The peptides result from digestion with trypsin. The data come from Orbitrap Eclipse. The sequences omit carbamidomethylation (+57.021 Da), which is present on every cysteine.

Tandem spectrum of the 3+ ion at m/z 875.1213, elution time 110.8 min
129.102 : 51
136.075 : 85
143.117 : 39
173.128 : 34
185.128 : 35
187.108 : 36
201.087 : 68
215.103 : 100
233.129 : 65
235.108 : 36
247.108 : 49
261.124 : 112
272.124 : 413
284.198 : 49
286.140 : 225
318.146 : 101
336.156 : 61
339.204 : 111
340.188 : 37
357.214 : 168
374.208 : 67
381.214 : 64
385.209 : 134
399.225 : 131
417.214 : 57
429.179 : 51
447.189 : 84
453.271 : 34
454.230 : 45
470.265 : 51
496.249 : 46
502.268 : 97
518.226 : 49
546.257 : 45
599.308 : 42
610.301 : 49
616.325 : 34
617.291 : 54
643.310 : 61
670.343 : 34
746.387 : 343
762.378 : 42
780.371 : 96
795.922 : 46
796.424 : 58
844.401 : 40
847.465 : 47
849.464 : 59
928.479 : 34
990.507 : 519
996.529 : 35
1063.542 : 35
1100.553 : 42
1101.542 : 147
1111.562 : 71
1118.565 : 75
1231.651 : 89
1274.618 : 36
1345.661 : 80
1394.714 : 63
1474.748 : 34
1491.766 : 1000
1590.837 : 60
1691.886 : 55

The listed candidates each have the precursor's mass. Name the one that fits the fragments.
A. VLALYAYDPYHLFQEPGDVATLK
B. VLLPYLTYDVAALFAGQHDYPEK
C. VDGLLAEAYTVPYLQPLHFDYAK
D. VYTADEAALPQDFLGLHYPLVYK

C, VDGLLAEAYTVPYLQPLHFDYAK. How many b and y ions does each candidate match? 1 for A, 1 for B, 17 for C and 0 for D.

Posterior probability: 0.99
Peak labels: 129.102 (y1-H2O); 136.075 (immonium Y); 185.128 (internal-LA); 187.108 (a2); 201.087 (internal-AE); 215.103 (b2); 233.129 (internal-PY-CO); 235.108 (internal-AY); 261.124 (internal-PY); 272.124 (b3); 284.198 (internal-GLL); 286.140 (internal-DGL); 318.146 (internal-AYT-H2O); 336.156 (internal-AYT); 339.204 (internal-LQP); 357.214 (a4); 374.208 (internal-PYL); 381.214 (y3); 385.209 (b4); 399.225 (internal-DGLL); 502.268 (internal-PYLQ); 610.301 (internal-PLHFD); 616.325 (y10 2+); 643.310 (y5); 746.387 (y12 2+); 780.371 (y6); 795.922 (y13 2+); 796.424 (y13 2+ iso1); 990.507 (y8); 1063.542 (y18 2+); 1100.553 (y9-H2O); 1101.542 (y9-NH3); 1111.562 (y19-NH3 2+); 1118.565 (y9); 1231.651 (y10); 1394.714 (y11); 1474.748 (y12-NH3); 1491.766 (y12); 1590.837 (y13); 1691.886 (y14)